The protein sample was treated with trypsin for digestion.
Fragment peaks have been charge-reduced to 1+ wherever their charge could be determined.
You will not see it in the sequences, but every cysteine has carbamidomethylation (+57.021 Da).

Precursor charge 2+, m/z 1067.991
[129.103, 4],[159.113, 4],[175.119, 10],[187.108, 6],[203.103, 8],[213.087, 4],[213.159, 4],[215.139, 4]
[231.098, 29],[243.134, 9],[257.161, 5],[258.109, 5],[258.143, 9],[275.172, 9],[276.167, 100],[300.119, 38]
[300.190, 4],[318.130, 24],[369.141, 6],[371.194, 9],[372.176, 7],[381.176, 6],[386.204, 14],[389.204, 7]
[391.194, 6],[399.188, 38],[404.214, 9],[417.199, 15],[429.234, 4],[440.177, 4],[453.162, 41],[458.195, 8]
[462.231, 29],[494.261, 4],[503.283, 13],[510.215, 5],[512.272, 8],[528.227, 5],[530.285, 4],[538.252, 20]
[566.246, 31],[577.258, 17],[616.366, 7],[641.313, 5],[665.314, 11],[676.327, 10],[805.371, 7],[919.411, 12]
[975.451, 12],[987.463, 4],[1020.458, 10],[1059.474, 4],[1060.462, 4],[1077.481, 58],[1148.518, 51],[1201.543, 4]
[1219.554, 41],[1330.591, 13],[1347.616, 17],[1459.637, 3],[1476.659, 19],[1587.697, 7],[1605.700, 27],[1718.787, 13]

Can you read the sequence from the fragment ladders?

The precursor at m/z 1067.991 with charge 2+ has a neutral mass of 2133.967 Da.

Series: y; read from: C-terminus; start: water plus a proton (19.018):
y1 175.119: +156.101 = R
y2 276.167: +101.048 = T
y3 391.194: +115.027 = D
y4 462.231: +71.037 = A
y5 577.258: +115.027 = D
y6 676.327: +99.069 = V
y7 805.371: +129.044 = E
y8 919.411: +114.040 = N
y9 1020.458: +101.047 = T
y10 1077.481: +57.023 = G
y11 1148.518: +71.037 = A
y12 1219.554: +71.036 = A
y13 1347.616: +128.062 = Q
y14 1476.659: +129.043 = E
y15 1605.700: +129.041 = E
y16 1718.787: +113.087 = L/I
From the final y ion to the full peptide (MH+): 416.19 = a gap, left open

From a start of one proton (1.007), the b ions read from the N-terminal end:
b2 231.098: +230.091 = a gap consistent with E + T, or M + V
b3 318.130: +87.032 = S
b4 417.199: +99.069 = V
b5 530.285: +113.086 = L/I
b? 987.463: +457.178 = a gap, left open

So far the sequence reads [230.091]SVLEEQAAGTNEVDADTR, with masses in place of the unread parts. Read L as L or I.

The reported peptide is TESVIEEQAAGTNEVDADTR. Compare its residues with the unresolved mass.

- TE: calculated 230.090, observed 230.091
Its calculated mass is 2133.966 Da, and the precursor gives 2133.967.

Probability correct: 99%
Annotation:
mz,ion
276.167,y2
1077.481,y10
1148.518,y11
1219.554,y12
300.119,b3-H2O
399.188,b4-H2O
566.246,y11-NH3^2
231.098,b2
462.231,y4
1605.700,y15
318.130,b3
1476.659,y14
1347.616,y13
577.258,y5
417.199,b4
1718.787,y16
919.411,y8
1020.458,y9
175.119,y1
676.327,y6
243.134,int(IE)
512.272,b5-H2O
203.103,a2
458.195,int(EEQA)
389.204,a4
1587.697,y15-H2O
372.176,int(IEE)
805.371,y7
391.194,y3
187.108,int(SV)
641.313,b6-H2O
258.109,int(EQ)
159.113,int(SV-CO)
300.190,int(SVI)
1060.462,y10-NH3
530.285,b5
213.087,b2-H2O
987.463,b9
213.159,int(VI)
429.234,int(ESVI)
215.139,int(IE-CO)
1059.474,prec-NH3^2
1201.543,y12-H2O